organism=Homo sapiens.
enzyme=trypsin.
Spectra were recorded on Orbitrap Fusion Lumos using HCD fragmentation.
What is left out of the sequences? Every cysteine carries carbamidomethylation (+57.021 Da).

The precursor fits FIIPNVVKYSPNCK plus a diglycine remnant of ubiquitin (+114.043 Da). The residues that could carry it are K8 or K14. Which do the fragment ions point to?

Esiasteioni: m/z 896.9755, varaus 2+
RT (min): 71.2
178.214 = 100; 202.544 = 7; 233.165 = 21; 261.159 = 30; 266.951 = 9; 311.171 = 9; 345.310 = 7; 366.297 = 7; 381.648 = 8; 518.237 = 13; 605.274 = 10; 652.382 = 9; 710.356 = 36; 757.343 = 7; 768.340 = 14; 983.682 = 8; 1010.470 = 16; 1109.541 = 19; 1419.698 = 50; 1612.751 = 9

K8 carries the modification: FIIPNVVK(gg)YSPNCK. The assignment to K8 agrees with y4 at 518.237, y5 at 605.274 and y6 at 768.340, while the assignment to K14 does not.

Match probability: 99%
Peaks accounted for: a2 (233.165), b2 (261.159), internal PNV (311.171), y4 (518.237), y5 (605.274), internal PNVVK(gg) (652.382), y11++ (710.356), y6 (768.340), y7 (1010.470), y8 (1109.541), y11 (1419.698)